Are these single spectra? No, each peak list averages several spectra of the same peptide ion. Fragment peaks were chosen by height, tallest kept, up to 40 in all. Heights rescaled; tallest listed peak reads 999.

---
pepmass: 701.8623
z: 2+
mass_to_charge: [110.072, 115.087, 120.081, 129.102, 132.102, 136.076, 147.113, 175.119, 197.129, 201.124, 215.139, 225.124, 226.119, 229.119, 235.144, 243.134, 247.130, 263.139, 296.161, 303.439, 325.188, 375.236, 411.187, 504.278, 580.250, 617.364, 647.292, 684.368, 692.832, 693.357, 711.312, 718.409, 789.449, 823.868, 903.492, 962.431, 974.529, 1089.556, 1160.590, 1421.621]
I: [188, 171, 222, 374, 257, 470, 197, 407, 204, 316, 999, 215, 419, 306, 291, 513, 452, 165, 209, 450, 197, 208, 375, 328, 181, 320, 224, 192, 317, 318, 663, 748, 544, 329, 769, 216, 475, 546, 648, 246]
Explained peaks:
  175.119 y1
  201.124 SL internal
  215.139 a2
  225.124 b2-H2O
  243.134 b2
  296.161 b3-H2O
  375.236 y3
  411.187 b4-H2O
  504.278 y4
  617.364 y5
  693.357 parent-NH3 2+
  718.409 y6
  789.449 y7
  903.492 y8
  974.529 y9
  1089.556 y10
  1160.590 y11
Ranked matches:
* ELADANATIESLR [almost certain]
Modified residues: none
Calculated mass: 1401.7100 Da
Explained intensity: 54%
Cleavages seen: 10 of 12

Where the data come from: The origin of the sample is Escherichia coli. Note that fragmentation was by HCD.